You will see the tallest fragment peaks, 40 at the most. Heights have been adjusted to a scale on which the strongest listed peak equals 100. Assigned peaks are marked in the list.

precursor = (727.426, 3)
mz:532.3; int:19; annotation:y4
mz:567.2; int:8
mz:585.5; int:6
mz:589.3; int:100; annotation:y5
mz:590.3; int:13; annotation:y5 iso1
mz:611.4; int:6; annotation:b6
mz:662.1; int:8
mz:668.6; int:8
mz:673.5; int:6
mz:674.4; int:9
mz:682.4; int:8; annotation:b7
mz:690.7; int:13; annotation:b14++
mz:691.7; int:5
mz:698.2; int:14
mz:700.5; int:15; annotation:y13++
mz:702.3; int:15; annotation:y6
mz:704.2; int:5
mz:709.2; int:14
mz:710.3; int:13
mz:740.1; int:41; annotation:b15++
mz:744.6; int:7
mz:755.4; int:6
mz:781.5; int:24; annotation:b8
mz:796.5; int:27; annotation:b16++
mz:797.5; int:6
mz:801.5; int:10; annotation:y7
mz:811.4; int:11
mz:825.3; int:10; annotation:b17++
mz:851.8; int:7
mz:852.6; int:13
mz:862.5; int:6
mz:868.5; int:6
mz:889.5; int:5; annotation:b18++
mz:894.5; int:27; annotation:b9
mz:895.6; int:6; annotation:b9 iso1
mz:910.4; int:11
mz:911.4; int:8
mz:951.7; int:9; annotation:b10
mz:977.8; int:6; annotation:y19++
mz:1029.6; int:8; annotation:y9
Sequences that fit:
1. LLADVVAVIGSIDIVLGEIDR: 0.99
Mods: none | Theoretical neutral mass: 2179.2464 Da | Share of listed intensity explained: 67% | Protein: NADH-quinone oxidoreductase subunit D (nuoD, A0A4Q0T0K5) | Observed mass: 2179.256 Da | Residues the ladder does not order: A3-V6, S11-I12, D13-I14, I19-R21

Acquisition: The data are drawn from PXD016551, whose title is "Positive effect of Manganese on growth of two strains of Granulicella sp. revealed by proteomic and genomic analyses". Organism: Granulicella sp. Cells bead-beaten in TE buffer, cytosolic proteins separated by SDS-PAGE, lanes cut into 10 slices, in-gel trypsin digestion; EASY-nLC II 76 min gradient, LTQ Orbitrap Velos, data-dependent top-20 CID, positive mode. Experimental condition: strain: WH15; genome: CP042596; material: cells (cytosolic protein extract); time: day 4 of growth; medium: PSYL5 medium. enzyme=trypsin. Instrument: LTQ Orbitrap Velos (fragmentation by CID). Fragment tolerance: 0.5 m/z.